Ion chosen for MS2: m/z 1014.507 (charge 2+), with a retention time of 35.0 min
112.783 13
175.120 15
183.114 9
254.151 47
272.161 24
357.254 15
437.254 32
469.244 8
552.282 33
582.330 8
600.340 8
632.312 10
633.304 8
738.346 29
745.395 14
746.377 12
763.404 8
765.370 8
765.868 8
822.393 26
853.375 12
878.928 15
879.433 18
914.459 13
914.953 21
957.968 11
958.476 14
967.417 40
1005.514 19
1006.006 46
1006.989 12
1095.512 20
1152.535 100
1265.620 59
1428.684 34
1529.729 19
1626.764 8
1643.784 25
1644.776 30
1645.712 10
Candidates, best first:
- LSAINTYLGKNDADDYVR: firm, 99%
Theoretical neutral mass: 2026.9960 Da
Cleavages seen: 15 of 17
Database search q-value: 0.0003
Source protein: Adenylyl-sulfate reductase subunit alpha (aprA, A0A4P6HRV0)
Position in protein: 74-91
Neutral mass: 2026.999 Da
Annotation: [(175.12, "y1+"), (437.25, "y3+"), (552.28, "y4+"), (738.35, "y6+"), (853.38, "y7+"), (967.42, "y8+"), (1095.51, "y9+"), (1152.54, "y10+"), (1265.62, "y11+"), (1428.68, "y12+"), (1529.73, "y13+"), (765.37, "y13++"), (1643.78, "y14+"), (822.39, "y14++"), (878.93, "y15++"), (914.46, "y16++"), (957.97, "y17++"), (272.16, "b3+"), (600.34, "b6+"), (763.40, "b7+"), (183.11, "b2-H2O+"), (254.15, "b3-H2O+"), (582.33, "b6-H2O+"), (745.40, "b7-H2O+"), (746.38, "b7-NH3+"), (1005.51, "parent-H2O++"), (1006.01, "parent-NH3++"), (765.87, "y13++ isotope"), (879.43, "y15++ isotope"), (914.95, "y16++ isotope"), (958.48, "y17++ isotope"), (1644.78, "y14+ isotope")]

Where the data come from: The sample: material: cells; genotype: wild type; treatment: electron donor: ethanol; dose: 20 mM; medium: sulfate basal medium with cobalt and vitamin B12; time: mid-exponential phase. The digesting enzyme was trypsin. Instrument: Orbitrap Exploris 480 (fragmentation by HCD).